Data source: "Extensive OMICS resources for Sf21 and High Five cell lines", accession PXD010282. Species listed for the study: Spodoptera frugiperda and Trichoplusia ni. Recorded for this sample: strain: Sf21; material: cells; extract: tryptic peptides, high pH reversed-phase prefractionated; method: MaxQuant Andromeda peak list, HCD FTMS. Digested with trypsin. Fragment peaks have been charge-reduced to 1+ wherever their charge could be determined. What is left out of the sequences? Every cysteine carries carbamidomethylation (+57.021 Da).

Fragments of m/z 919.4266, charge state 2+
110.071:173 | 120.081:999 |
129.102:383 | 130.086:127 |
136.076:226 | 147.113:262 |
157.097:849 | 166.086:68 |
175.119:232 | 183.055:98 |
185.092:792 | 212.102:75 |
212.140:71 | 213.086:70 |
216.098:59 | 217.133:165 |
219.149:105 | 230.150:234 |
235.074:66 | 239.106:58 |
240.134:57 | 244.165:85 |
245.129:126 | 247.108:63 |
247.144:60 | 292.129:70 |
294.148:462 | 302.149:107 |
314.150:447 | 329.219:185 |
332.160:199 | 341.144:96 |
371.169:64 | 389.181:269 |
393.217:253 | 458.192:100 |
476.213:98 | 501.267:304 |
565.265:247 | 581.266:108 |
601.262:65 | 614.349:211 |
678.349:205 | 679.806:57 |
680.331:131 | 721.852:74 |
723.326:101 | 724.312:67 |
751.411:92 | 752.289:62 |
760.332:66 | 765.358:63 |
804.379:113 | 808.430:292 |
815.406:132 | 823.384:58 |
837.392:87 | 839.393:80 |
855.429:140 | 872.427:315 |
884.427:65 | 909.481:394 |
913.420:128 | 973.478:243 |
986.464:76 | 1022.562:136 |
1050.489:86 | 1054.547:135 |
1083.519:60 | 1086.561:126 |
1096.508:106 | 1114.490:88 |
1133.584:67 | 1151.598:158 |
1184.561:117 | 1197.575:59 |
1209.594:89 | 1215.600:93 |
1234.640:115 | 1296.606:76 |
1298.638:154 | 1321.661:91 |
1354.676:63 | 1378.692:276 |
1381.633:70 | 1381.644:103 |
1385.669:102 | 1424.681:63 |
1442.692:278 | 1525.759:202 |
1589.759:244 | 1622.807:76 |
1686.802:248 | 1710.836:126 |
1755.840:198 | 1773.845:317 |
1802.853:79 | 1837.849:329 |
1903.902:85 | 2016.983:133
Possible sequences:
1) SPFGSM(ox)ELTGHLGDVM(ox)K, high
Mods: oxidation on M6 and oxidation on M16
Chemical formula: C78H124N20O27S2
Explained intensity: 63%
Precursor neutral mass: 1836.839 Da
Residues the ladder does not order: S1-P2, G13-D14
Peaks accounted for: 120.081 (imm. F), 157.097 (a2), 185.092 (b2), 294.148 (y2), 314.150 (b3-H2O), 909.481 (y9-CH4SO), 129.102 (y1-H2O), 1837.849 (p), 872.427 (y8), 501.267 (y5-CH4SO), 808.430 (y8-CH4SO), 1442.692 (y14-CH4SO), 389.181 (b4), 147.113 (y1), 393.217 (y3), 565.265 (y5), 1589.759 (y15-CH4SO), 973.478 (y9), 230.150 (y2-CH4SO), 614.349 (y6-CH4SO), 678.349 (y6), 332.160 (b3), 329.219 (y3-CH4SO), 110.071 (imm. H), 1151.598 (y11-CH4SO), 1298.638 (y12-CH4SO), 1022.562 (y10-CH4SO), 815.406 (y7), 130.086 (y1-NH3), 1086.561 (y10), 302.149 (int(PFG)), 1096.508 (b11-CH4SO), 1385.669 (y13-CH4SO), 723.326 (b14++), 476.213 (b5), 1215.600 (y11), 751.411 (y7-CH4SO), 1209.594 (b12-CH4SO), 1381.633 (b14-CH4SO), 292.129 (int(FGS)), 371.169 (b4-H2O), 752.289 (b7)